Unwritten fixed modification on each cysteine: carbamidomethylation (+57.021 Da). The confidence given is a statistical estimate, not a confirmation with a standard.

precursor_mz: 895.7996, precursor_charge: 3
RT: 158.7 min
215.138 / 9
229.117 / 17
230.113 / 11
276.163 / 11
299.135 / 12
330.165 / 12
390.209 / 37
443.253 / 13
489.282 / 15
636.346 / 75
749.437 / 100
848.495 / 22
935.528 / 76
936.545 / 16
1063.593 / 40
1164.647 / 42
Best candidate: LDTLCDLYETLAITQSVIFVNTR (prob. 99%)
Modifications: only the fixed ones | Elemental formula: C119H193N29O39S | Monoisotopic mass: 2684.3731 Da | Precursor mass error: +1.4 ppm | Matched intensity: 94% | Order not shown by the fragments: L1-D2, C5-I13, T22-R23
Assignments: 749.44 -> y_6 | 935.53 -> y_8 | 636.35 -> y_5 | 1164.65 -> y_10 | 1063.59 -> y_9 | 390.21 -> y_3 | 848.50 -> y_7 | 229.12 -> b_2 | 489.28 -> y_4 | 443.25 -> b_4 | 330.17 -> b_3 | 230.11 -> int(TQ) | 276.16 -> y_2 | 215.14 -> int(TL)

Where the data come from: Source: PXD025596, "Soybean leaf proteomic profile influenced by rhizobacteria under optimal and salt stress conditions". The biological source of the sample is Glycine max. Experimental condition: material: leaf; setting: growth chamber, vermiculite; time: 28 days after planting. Digestion was done with trypsin. Note that the instrument was Q Exactive HF.